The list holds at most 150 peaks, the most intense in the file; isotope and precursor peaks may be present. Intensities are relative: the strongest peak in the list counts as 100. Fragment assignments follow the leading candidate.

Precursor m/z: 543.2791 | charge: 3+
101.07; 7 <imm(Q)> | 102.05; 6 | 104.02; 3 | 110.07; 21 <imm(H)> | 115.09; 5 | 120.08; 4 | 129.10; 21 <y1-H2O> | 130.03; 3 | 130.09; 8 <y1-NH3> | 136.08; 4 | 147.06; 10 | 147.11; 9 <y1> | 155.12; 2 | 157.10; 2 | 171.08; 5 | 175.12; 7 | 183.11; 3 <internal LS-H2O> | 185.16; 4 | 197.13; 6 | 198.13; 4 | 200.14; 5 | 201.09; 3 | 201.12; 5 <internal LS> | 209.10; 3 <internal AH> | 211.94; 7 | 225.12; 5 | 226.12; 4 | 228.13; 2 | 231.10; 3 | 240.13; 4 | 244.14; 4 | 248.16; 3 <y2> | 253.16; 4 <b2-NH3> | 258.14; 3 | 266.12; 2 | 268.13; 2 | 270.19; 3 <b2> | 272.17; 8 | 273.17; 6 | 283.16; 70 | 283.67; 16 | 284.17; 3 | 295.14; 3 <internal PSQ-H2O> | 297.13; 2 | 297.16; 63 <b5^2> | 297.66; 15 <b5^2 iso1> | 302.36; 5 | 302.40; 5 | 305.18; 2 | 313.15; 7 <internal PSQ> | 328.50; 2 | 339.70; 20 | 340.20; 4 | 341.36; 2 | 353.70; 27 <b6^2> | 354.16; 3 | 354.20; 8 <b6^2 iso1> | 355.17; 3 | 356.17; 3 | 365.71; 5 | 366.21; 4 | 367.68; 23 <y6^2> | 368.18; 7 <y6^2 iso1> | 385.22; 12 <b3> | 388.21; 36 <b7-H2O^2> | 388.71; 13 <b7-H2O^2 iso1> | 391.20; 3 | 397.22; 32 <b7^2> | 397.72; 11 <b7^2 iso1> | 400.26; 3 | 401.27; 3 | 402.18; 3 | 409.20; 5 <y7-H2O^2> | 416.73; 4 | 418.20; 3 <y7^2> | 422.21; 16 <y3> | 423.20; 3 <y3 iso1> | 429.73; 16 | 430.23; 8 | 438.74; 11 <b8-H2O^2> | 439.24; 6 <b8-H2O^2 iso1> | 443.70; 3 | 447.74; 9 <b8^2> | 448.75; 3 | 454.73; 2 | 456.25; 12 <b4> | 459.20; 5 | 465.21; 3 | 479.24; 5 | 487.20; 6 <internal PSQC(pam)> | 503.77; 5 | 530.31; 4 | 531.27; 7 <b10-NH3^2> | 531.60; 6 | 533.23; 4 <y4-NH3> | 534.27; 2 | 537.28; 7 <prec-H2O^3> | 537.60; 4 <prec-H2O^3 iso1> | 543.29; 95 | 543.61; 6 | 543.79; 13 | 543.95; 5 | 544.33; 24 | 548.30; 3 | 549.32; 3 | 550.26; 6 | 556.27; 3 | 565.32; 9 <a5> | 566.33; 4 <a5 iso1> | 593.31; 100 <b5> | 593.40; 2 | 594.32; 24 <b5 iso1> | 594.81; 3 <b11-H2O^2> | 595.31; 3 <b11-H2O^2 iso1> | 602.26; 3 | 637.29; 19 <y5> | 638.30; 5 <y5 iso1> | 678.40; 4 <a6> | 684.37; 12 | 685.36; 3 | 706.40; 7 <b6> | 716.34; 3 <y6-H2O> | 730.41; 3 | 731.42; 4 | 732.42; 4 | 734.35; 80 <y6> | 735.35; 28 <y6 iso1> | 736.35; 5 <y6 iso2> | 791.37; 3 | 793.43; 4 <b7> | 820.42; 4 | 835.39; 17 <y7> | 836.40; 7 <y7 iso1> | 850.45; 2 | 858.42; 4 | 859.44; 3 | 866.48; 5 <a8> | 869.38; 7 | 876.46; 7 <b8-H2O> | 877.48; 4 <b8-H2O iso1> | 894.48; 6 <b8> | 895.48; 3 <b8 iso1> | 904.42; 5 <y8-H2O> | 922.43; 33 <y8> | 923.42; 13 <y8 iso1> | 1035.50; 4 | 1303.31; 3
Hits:
* LRDAHLSTPSQC(pam)TK, more likely than not
Neutral mass: 1626.815 Da

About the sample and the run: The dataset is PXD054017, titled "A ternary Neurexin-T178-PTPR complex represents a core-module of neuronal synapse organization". The study covers Mus musculus and Rattus norvegicus. The proteins underwent trypsin digestion. Fragmentation = HCD.